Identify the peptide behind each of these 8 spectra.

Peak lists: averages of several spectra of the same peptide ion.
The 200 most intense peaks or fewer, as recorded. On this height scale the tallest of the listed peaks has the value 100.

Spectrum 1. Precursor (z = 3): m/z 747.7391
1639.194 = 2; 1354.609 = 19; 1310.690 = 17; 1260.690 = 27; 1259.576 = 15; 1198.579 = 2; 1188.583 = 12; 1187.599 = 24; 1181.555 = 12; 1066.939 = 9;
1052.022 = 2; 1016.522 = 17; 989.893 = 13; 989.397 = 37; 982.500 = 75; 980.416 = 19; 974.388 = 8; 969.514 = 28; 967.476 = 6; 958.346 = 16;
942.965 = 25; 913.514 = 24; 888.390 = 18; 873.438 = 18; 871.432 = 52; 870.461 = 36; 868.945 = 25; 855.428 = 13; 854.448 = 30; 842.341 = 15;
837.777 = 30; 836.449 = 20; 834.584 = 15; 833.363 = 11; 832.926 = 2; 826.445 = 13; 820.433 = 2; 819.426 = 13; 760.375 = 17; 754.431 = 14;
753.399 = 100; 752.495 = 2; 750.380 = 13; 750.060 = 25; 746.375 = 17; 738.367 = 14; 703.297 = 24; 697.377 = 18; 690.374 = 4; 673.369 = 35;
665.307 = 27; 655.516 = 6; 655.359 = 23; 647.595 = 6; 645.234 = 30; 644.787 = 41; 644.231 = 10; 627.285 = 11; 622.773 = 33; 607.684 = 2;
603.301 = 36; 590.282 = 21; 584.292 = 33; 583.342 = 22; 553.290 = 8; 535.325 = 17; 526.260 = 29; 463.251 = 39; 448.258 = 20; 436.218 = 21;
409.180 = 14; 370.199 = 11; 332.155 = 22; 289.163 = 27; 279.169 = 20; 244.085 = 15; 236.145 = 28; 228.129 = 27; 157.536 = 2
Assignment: VYSLVQQILSQQTGLFFNR (fairly confident, 90%)
Modifications: none | Formula: C103H161N27O29 | Monoisotopic mass: 2240.1954 Da | Source protein: Retinoblastoma-related protein 3 (RBR3, Q3LXA7)
Peak assignments:
y2+: 289.163
b3-H2O+: 332.155
int(QQI): 370.199
int(FFN): 409.180
y3+: 436.218
b4+: 463.251
y10-H2O++: 590.282
b6+: 690.374
y6+: 753.399
y7-H2O+: 836.449
y7+: 854.448
b8-H2O+: 913.514
y8+: 982.500
y11+: 1310.690

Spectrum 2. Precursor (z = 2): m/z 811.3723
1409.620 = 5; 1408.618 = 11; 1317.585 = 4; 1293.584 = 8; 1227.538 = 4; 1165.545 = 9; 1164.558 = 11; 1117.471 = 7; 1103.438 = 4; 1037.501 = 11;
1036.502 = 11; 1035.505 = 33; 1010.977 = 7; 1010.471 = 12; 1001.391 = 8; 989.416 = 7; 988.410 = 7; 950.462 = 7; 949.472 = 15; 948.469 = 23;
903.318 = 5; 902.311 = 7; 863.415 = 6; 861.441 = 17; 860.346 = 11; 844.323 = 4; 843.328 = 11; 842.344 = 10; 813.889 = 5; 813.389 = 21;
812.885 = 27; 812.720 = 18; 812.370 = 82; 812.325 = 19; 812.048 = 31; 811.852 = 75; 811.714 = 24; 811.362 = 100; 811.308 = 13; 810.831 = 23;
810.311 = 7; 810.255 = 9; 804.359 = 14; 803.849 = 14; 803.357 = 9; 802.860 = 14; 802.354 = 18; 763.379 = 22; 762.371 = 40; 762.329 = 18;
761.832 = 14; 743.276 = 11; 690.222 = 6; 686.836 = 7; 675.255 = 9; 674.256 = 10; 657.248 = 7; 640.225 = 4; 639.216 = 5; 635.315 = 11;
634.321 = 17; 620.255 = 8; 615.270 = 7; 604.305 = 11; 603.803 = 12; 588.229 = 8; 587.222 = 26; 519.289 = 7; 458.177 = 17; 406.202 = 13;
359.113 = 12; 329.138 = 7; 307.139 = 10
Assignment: VNDEESSVQDLVC(cam)K (confident, 99%)
Modifications: carbamidomethylation on C13 | Formula: C65H108N18O28S | Monoisotopic mass: 1620.7301 Da
Peak assignments:
y2+: 307.139
b3+: 329.138
int(NDE): 359.113
y3+: 406.202
b4+: 458.177
y4+: 519.289
b5+: 587.222
b5+ 13C: 588.229
y5+: 634.321
y5+ 13C: 635.315
b6+: 674.256
b6+ 13C: 675.255
b7-H2O+: 743.276
y13++: 761.832
y13++ 13C: 762.329
y6+: 762.371
y6+ 13C: 763.379
precursor-H2O++: 802.354
precursor-H2O++ 13C: 802.860
precursor-H2O++ 13C2: 803.357
precursor-H2O++ 13C3: 803.849
precursor++: 811.362
precursor++ 13C: 811.852
b8-H2O+: 842.344
b8-NH3+: 843.328
b8-NH3+ 13C: 844.323
b8+: 860.346
y7+: 861.441
y8+: 948.469
y8+ 13C: 949.472
y8+ 13C2: 950.462
b9+: 988.410
b9+ 13C: 989.416
y9+: 1035.505
y9+ 13C: 1036.502
y9+ 13C2: 1037.501
b10+: 1103.438
y10+: 1164.558
y10+ 13C: 1165.545
y11+: 1293.584
y12+: 1408.618
y12+ 13C: 1409.620

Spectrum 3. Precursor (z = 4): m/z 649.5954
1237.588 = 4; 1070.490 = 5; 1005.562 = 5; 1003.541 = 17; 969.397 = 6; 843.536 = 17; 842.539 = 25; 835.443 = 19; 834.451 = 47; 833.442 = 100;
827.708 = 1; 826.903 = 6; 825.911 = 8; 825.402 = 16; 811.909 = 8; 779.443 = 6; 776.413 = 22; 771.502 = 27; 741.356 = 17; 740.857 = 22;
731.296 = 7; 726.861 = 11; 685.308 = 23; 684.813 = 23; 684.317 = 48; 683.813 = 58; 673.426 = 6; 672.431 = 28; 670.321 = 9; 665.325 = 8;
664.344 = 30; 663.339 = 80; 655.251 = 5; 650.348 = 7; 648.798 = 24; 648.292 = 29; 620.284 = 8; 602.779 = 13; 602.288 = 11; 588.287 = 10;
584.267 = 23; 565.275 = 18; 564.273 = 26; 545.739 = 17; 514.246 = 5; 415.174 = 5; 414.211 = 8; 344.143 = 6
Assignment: YLHSN(deam)DTHVVAGALLGIGIVTC(cam)GVK (fairly confident, 90%)
Modifications: deamidation on N5 and carbamidomethylation on C22 | Formula: C115H187N31O35S | Monoisotopic mass: 2594.3527 Da
Peak assignments:
b3+: 414.211
y5+: 564.273
y5+ 13C: 565.275
b10++: 584.267
b17+++: 588.287
y6+: 663.339
y6+ 13C: 664.344
b13++: 683.813
b13++ 13C: 684.317
b13++ 13C2: 684.813
b13++ 13C3: 685.308
b6+: 731.296
y7+: 776.413
b16++: 825.402
b16++ 13C: 825.911
y8+: 833.442
y8+ 13C: 834.451
y8+ 13C2: 835.443
b8+: 969.397
y10+: 1003.541

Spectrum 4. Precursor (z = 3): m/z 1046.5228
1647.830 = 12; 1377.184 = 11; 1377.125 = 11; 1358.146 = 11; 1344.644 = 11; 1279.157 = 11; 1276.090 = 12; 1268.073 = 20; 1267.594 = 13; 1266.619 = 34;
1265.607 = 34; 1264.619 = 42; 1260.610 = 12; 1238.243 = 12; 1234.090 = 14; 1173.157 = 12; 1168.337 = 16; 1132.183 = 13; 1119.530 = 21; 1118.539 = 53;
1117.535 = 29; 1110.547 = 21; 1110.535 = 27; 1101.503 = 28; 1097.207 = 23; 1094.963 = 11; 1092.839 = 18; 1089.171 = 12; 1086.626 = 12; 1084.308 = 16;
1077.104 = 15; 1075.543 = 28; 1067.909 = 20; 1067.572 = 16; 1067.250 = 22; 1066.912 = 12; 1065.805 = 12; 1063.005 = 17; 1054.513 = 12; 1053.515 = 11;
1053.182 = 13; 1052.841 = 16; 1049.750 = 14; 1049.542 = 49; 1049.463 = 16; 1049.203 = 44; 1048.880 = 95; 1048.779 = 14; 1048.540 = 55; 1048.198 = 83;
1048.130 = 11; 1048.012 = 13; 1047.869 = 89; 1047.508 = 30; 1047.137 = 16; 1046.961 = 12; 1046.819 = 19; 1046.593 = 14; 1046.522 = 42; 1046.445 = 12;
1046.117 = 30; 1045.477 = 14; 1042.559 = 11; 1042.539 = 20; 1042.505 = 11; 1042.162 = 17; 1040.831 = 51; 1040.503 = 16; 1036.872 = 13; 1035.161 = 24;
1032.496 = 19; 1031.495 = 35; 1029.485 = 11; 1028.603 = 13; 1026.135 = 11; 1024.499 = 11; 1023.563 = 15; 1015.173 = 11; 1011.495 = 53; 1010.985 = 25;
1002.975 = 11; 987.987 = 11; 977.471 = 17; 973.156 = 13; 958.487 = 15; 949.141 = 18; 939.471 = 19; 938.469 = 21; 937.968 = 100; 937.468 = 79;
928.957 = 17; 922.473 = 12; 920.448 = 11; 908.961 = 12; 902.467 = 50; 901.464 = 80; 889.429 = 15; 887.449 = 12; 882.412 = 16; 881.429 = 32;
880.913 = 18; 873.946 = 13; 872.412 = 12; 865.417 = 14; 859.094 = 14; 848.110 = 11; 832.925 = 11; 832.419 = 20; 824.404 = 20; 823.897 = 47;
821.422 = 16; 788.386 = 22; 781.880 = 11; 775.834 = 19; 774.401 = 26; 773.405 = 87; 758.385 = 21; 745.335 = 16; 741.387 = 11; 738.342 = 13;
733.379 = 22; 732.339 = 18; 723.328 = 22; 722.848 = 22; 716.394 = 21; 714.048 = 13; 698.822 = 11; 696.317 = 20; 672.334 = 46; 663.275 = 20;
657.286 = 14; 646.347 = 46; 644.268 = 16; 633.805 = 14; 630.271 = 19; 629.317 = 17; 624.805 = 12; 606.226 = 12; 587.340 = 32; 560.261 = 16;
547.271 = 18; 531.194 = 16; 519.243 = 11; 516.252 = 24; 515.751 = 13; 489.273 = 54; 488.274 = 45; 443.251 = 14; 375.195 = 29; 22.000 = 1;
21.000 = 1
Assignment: VYVGNLSWGVDNSALANLFSEQGEVLEAR (fairly confident, 90%)
Modifications: none | Formula: C139H213N37O46 | Monoisotopic mass: 3136.5465 Da
Peak assignments:
y3+: 375.195
y4+: 488.274
y9++: 515.751
y5+: 587.340
b6-NH3+: 629.317
b6+: 646.347
y6+: 716.394
b7+: 733.379
y7+: 773.405
y7+ 13C: 774.401
y14++: 781.880
y16++: 873.946
y8+: 901.464
y8+ 13C: 902.467
precursor-H2O+++: 1040.503
precursor-NH3+++: 1040.831
precursor+++: 1046.522
b10+: 1075.543
y10+: 1117.535

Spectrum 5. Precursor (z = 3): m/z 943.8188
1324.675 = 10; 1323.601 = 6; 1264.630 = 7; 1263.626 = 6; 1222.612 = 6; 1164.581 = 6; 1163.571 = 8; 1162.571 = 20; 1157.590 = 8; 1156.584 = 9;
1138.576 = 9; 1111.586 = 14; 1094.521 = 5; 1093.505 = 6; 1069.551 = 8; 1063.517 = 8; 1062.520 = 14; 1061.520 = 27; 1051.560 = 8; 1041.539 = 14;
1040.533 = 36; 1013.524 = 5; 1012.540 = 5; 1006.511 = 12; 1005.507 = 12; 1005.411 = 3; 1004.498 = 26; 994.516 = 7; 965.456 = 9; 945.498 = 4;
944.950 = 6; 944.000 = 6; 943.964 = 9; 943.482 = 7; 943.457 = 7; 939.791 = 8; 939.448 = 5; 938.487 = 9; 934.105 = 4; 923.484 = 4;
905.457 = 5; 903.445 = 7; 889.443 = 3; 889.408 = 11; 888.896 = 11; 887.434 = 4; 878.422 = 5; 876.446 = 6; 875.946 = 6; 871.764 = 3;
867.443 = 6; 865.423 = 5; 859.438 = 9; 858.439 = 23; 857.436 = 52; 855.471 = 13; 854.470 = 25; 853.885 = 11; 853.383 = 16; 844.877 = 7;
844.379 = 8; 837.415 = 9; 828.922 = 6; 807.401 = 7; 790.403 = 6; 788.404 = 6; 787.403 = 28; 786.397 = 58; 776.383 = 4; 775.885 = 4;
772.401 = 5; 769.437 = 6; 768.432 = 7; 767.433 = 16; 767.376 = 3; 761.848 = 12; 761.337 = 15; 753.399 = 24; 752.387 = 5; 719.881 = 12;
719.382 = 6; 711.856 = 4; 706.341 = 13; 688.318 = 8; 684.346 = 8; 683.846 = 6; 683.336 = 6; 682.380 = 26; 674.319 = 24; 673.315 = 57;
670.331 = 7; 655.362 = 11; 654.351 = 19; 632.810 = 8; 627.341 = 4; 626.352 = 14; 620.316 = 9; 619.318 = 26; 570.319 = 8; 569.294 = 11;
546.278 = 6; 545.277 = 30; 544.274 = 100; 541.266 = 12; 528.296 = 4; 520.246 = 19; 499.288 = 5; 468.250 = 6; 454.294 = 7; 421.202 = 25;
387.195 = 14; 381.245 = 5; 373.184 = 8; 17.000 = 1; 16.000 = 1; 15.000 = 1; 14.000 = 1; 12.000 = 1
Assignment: TVWPGILSSAGSPALETTGFALEPGQSR (confident, 99%)
Modifications: none | Formula: C126H197N33O41 | Monoisotopic mass: 2828.4345 Da
Peak assignments:
int(PGIL): 381.245
b3+: 387.195
b5+: 541.266
y5+: 544.274
y5+ 13C: 545.277
y5+ 13C2: 546.278
a6+: 626.352
b6+: 654.351
b6+ 13C: 655.362
y6+: 673.315
y6+ 13C: 674.319
y13-NH3++: 688.318
b7+: 767.433
b7+ 13C: 768.432
b7+ 13C2: 769.437
y7+: 786.397
y7+ 13C: 787.403
y7+ 13C2: 788.404
y16++: 837.415
b8+: 854.470
b8+ 13C: 855.471
y8+: 857.436
y8+ 13C: 858.439
y8+ 13C2: 859.438
b9-H2O+: 923.484
b10-H2O+: 994.516
y9+: 1004.498
y9+ 13C: 1005.507
y9+ 13C2: 1006.511
b10+: 1012.540
y10+: 1061.520
y10+ 13C: 1062.520
y10+ 13C2: 1063.517
b11+: 1069.551
b12-H2O+: 1138.576
b12+: 1156.584
b12+ 13C: 1157.590
y11+: 1162.571
y11+ 13C: 1163.571
y11+ 13C2: 1164.581
y12+: 1263.626
y12+ 13C: 1264.630
b14+: 1324.675

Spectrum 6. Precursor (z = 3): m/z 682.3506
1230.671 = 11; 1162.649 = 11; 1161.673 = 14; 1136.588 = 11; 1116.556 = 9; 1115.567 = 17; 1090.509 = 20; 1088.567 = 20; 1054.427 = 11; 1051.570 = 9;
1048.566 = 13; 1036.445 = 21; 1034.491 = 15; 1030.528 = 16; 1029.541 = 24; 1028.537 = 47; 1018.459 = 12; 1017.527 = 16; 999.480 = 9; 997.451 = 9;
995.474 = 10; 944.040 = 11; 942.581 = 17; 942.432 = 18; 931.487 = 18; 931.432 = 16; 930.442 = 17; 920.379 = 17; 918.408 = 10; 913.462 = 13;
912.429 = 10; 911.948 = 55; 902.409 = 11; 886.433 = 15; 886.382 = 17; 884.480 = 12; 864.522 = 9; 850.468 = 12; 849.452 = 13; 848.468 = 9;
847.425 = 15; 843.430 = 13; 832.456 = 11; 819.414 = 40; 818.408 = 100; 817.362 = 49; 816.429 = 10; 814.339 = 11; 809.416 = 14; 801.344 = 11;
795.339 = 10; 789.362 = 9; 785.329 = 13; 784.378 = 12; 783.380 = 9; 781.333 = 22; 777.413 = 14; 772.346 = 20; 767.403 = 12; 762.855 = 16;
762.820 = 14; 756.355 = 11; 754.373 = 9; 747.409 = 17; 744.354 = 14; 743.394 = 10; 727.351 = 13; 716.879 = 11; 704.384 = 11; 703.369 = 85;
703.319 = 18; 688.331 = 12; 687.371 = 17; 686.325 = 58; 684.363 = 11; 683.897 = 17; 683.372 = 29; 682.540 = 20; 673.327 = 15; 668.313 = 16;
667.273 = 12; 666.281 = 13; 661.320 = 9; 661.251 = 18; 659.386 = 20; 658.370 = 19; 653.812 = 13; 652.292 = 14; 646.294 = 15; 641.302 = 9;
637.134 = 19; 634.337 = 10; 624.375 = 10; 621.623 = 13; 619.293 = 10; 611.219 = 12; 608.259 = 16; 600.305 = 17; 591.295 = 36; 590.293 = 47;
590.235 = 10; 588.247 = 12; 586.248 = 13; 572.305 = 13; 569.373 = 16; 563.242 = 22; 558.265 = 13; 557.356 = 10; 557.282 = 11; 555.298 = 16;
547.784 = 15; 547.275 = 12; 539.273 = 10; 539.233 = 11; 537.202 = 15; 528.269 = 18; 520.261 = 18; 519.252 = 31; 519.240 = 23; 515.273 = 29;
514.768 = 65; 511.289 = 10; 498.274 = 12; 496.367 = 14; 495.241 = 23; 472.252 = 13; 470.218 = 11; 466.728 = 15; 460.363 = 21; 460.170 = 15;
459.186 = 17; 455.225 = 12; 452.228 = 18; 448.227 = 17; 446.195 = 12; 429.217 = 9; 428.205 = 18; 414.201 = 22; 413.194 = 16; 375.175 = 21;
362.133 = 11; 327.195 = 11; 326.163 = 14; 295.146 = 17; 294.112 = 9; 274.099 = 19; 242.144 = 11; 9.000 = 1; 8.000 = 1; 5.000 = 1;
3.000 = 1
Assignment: VQVETEMLSPIDLAASWR (confident, 99%)
Modifications: none | Formula: C90H145N23O29S | Monoisotopic mass: 2044.0299 Da
Peak assignments:
int(PID): 326.163
b3+: 327.195
int(TEM): 362.133
int(SPID): 413.194
y3+: 448.227
y9++: 514.768
y9++ 13C: 515.273
y4+: 519.252
y4+ 13C: 520.261
b5-H2O+: 539.273
b5+: 557.282
y5+: 590.293
y5+ 13C: 591.295
b6-H2O+: 668.313
b6+: 686.325
y6+: 703.369
a7+: 789.362
b7+: 817.362
y7+: 818.408
y7+ 13C: 819.414
b8-H2O+: 912.429
y8-H2O+: 913.462
b8+: 930.442
b8+ 13C: 931.432
y8+: 931.487
b9-H2O+: 999.480
y9+: 1028.537
y9+ 13C: 1029.541
y9+ 13C2: 1030.528
y10+: 1115.567
y10+ 13C: 1116.556

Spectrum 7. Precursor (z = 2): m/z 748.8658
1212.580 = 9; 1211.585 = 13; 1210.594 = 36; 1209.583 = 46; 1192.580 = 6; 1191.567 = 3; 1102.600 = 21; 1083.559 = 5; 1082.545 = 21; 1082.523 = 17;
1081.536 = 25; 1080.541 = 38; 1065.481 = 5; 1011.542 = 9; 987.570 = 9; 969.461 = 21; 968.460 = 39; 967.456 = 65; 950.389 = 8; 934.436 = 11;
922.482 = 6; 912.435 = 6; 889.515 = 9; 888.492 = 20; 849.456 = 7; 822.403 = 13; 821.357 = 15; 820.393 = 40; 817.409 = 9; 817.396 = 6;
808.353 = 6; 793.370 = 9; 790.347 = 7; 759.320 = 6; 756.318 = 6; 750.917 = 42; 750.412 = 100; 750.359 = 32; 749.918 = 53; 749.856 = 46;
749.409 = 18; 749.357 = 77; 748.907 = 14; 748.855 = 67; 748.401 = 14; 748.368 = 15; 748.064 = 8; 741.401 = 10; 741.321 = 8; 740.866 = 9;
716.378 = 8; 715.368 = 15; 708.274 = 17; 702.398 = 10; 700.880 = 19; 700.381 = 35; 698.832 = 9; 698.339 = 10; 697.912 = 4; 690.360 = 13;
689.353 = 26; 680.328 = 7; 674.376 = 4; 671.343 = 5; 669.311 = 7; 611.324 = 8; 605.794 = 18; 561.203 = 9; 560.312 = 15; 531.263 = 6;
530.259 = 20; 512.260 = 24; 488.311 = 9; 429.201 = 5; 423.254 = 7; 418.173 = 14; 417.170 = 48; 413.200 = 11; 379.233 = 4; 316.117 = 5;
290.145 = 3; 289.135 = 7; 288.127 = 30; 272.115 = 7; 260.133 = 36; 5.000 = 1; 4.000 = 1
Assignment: TWEIFMEHYLK (confident, 99%)
Modifications: none | Formula: C72H101N15O18S | Monoisotopic mass: 1495.7170 Da
Peak assignments:
a2+: 260.133
b2+: 288.127
b2+ 13C: 289.135
b3+: 417.170
b3+ 13C: 418.173
y3+: 423.254
int(WEI): 429.201
b4+: 530.259
b4+ 13C: 531.263
y4+: 560.312
int(MEHY): 561.203
y5-H2O+: 671.343
y5+: 689.353
y5+ 13C: 690.360
y10++: 698.339
y10++ 13C: 698.832
precursor++: 748.855
precursor++ 13C: 749.357
precursor++ 13C2: 749.856
precursor++ 13C3: 750.359
b6-H2O+: 790.347
b6+: 808.353
y6+: 820.393
y7+: 967.456
y7+ 13C: 968.460
y7+ 13C2: 969.461
y8+: 1080.541
y8+ 13C: 1081.536
y8+ 13C2: 1082.523
y8+ 13C2: 1082.545
y8+ 13C3: 1083.559
y9-H2O+: 1191.567
y9+: 1209.583
y9+ 13C: 1210.594
y9+ 13C2: 1211.585
y9+ 13C3: 1212.580

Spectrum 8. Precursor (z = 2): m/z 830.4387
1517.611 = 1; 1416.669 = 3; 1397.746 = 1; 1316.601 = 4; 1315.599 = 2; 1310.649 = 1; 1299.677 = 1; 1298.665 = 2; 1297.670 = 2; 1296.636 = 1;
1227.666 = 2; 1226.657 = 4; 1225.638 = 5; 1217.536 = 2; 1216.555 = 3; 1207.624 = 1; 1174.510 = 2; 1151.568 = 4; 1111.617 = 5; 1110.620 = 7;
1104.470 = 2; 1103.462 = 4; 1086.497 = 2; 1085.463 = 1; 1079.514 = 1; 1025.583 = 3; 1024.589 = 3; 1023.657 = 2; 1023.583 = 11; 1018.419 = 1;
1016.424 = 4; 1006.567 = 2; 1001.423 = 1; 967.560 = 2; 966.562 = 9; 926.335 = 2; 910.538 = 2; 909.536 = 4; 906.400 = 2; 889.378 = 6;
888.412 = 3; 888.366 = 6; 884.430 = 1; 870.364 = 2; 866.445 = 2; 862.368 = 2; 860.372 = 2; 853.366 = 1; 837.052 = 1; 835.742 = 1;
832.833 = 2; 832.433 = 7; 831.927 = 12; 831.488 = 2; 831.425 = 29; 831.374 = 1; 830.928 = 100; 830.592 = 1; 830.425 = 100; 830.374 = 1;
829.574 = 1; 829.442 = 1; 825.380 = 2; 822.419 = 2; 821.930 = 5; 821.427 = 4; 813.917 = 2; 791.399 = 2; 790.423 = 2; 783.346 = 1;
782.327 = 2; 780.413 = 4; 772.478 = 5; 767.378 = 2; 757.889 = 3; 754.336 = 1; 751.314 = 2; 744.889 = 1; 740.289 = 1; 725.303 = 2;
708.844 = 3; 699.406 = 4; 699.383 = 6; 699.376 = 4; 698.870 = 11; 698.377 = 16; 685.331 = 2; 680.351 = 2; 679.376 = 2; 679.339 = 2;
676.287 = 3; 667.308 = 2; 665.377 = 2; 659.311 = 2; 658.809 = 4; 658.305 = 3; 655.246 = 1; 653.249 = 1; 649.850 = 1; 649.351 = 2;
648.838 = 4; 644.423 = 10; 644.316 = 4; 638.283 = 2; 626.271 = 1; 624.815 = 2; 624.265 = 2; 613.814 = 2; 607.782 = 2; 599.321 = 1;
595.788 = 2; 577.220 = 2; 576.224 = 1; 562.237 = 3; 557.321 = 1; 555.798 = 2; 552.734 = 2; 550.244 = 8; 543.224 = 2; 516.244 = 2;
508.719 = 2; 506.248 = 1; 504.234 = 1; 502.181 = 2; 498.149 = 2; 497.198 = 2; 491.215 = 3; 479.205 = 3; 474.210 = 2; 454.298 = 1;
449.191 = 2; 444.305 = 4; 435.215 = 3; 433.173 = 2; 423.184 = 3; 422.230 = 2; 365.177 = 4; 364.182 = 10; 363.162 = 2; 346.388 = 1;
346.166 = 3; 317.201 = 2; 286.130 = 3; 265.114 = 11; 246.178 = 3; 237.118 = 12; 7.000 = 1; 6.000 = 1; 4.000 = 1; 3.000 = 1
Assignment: TYVADSGGHQSLVVVK (confident, 99%)
Modifications: none | Formula: C73H118N20O24 | Monoisotopic mass: 1658.8628 Da
Peak assignments:
a2+: 237.118
y2+: 246.178
b2+: 265.114
b3-H2O+: 346.166
b3+: 364.182
b4+: 435.215
y4+: 444.305
int(YVAD): 449.191
b10++: 508.719
b11-H2O++: 543.224
b5+: 550.244
y11++: 555.798
y6+: 644.423
y13++: 648.838
b13++: 658.305
b13++ 13C: 658.809
b13++ 13C2: 659.311
b7-H2O+: 676.287
y14++: 698.377
y14++ 13C: 698.870
y14++ 13C2: 699.376
y14++ 13C2: 699.383
b8+: 751.314
y7+: 772.478
precursor-H2O++: 821.427
precursor-NH3++: 821.930
precursor-NH3++ 13C: 822.419
precursor++: 830.425
precursor++ 13C: 830.928
precursor++ 13C2: 831.425
precursor++ 13C3: 831.927
a9+: 860.372
b9-H2O+: 870.364
b9+: 888.366
b9+ 13C: 889.378
y8+: 909.536
y8+ 13C: 910.538
y9+: 966.562
y9+ 13C: 967.560
y10-NH3+: 1006.567
b10+: 1016.424
y10+: 1023.583
y10+ 13C: 1024.589
y10+ 13C2: 1025.583
b11-H2O+: 1085.463
b11+: 1103.462
b11+ 13C: 1104.470
y11+: 1110.620
y11+ 13C: 1111.617
y12-H2O+: 1207.624
b12+: 1216.555
y12+: 1225.638
y12+ 13C: 1226.657
y12+ 13C2: 1227.666
b13+: 1315.599

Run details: Species sampled: Zea mays. Peptides were fragmented with CID.